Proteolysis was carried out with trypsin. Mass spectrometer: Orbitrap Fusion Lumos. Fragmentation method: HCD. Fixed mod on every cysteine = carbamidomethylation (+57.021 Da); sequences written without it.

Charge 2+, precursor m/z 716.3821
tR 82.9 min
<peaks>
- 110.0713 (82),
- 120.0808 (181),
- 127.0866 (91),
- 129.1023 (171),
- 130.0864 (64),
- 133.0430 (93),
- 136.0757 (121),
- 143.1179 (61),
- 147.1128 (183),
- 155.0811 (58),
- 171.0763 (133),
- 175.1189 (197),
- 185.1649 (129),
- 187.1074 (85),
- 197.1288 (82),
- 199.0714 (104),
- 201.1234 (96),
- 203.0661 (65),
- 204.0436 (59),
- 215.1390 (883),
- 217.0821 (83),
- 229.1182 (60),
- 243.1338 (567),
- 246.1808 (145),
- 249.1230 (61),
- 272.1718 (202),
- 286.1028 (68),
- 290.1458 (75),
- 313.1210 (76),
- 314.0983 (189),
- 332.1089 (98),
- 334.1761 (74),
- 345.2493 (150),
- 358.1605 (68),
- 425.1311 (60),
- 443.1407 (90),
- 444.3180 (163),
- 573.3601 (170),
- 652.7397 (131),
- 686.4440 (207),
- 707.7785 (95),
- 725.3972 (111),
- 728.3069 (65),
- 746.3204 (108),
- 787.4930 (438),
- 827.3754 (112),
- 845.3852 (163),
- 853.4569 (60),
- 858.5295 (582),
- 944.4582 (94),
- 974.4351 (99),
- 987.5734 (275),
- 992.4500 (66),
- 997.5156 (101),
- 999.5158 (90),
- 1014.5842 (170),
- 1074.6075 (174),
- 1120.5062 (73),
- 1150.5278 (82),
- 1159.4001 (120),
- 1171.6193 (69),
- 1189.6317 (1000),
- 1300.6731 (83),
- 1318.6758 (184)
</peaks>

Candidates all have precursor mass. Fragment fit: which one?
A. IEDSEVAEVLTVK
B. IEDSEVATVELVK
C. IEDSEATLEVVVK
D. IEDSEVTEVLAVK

(C)
Counting the matched b and y ions gives 9 for A, 11 for B, 15 for C and 9 for D.

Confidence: confident
Fragment assignments: y_11 = 1189.6317; a_2 = 215.1390; y_8 = 858.5295; b_2 = 243.1338; y_7 = 787.4930; y_9 = 987.5734; y_6 = 686.4440; int EDS-H2O = 314.0983; y_12 = 1318.6758; y_1 = 147.1128; y_10 = 1074.6075; y_1-H2O = 129.1023; y_5 = 573.3601; y_4 = 444.3180; y_3 = 345.2493; y_2 = 246.1808; b_7 = 746.3204; int SE-H2O = 199.0714; int EDS = 332.1089; int EV-CO = 201.1234; int SE = 217.0821; y_12-H2O = 1300.6731; y_11-H2O = 1171.6193; b_3 = 358.1605; int DS = 203.0661; b_7-H2O = 728.3069; y_1-NH3 = 130.0864; int EV = 229.1182